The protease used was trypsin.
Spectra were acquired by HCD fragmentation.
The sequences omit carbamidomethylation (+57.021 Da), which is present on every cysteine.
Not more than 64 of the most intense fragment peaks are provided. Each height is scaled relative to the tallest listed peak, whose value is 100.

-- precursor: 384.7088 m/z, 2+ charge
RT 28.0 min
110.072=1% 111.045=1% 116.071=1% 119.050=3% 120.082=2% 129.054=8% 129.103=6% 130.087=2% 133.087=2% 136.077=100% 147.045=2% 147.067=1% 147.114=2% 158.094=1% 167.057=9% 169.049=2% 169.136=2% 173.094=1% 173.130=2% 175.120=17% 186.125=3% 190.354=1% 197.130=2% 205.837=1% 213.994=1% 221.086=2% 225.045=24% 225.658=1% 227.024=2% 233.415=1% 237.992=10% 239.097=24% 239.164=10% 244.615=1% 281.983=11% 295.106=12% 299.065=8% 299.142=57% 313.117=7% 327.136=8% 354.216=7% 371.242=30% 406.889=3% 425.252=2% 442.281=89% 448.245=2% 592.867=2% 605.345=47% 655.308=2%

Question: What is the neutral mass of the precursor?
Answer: M = (m/z − 1.00728) × 2 = 767.403 Da.

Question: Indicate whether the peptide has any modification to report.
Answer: No reportable modification.

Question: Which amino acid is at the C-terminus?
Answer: Arginine (R)

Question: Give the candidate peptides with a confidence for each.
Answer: {"YYAPVR": 0.90}

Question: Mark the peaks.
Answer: 136.08 = imm. Y, 158.09 = y1-NH3, 169.14 = int(PV-CO), 175.12 = y1, 197.13 = int(PV), 299.14 = a2, 327.14 = b2, 354.22 = y3-NH3, 371.24 = y3, 425.25 = y4-NH3, 442.28 = y4, 605.35 = y5

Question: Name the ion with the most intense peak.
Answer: m/z 136.077 is due to imm. Y, that is, the immonium ion of tyrosine.

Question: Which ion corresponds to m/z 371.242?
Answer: m/z 371.242 is labelled y3, which refers to the last 3 residues (PVR), charge 1+.

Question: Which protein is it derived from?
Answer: Zinc finger MYM-type protein 3 (ZMYM3, Q14202), residues 1257 to 1262.

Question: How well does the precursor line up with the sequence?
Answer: The error is +8.3 ppm relative to the theoretical m/z of 384.7056.